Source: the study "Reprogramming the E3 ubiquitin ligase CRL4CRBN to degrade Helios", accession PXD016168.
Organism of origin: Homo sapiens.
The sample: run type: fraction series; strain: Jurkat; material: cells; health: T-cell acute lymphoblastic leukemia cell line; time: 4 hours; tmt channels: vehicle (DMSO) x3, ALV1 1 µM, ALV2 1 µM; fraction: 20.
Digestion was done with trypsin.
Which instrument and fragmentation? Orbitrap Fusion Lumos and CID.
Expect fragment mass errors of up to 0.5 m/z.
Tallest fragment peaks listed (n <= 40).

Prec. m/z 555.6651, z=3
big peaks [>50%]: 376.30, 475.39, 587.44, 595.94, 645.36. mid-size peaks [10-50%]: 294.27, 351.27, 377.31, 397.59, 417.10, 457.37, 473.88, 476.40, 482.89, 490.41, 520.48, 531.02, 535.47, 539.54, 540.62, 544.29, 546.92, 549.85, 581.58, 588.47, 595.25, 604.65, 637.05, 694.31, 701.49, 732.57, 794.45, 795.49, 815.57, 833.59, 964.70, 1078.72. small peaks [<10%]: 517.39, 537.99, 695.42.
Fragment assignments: 376.30 is y1 +K[+229.1629], 490.41 is y2 +N, 587.44 is y3 +P, 294.27 is y3^2, 701.49 is y4 +N, 351.27 is y4^2, 732.57 is b4, 833.59 is b5 +T, 964.70 is b6 +M, 482.89 is b6^2, 1078.72 is b7 +N, 645.36 is b9^2 +PN, 473.88 is b6-H2O^2, 531.02 is b7-H2O^2, 815.57 is b5-H2O or y5-NH3, 549.85 is precursor-H2O^3, 377.31 is y1 M+1
Peptide candidates:
* [+229.1629]-ILLYTMNPNK[+229.1629]: 0.99
Modifications: a TMT 6/10/11-plex tag on the N-terminus and a TMT 6/10/11-plex tag on K10 | Elemental formula: C71[13C]8H131N15[15N]2O19S | Share of listed intensity explained: 52% | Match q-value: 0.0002 | Neutral mass: 1663.973 Da | Order not fixed by the main ion series: I1-Y4